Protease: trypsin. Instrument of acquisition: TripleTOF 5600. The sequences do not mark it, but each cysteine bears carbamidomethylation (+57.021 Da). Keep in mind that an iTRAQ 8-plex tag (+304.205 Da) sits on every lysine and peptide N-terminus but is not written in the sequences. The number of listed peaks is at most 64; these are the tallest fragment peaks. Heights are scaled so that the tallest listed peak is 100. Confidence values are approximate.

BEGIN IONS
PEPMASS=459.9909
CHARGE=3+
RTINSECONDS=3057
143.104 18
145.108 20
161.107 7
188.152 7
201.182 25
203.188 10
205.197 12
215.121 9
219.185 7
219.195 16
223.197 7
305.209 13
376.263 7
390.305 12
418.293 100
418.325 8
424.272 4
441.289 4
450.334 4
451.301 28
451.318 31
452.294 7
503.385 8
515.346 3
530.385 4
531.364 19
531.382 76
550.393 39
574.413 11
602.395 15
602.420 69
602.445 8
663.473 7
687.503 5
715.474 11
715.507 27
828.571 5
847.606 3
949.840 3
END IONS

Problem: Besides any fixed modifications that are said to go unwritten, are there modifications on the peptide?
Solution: No modification to report.

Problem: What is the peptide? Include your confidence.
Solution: LIALLVK
Probability correct: 99%
Lower-ranked matches: n/a

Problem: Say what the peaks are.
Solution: 390.305: a1, 418.293: b1, 451.318: y1, 503.385: a2, 531.382: b2, 550.393: y2, 574.413: a3, 602.420: b3, 663.473: y3, 715.507: b4, 828.571: b5, 847.606: y5

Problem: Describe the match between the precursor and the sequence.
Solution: The m/z should be 459.9933 in theory, so the error is -5.2 ppm.

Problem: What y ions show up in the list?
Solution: y1, y2, y3 and y5.

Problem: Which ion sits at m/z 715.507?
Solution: The ion b4 gives the peak at m/z 715.507; it corresponds to the first 4 residues (LIAL), charge 1+.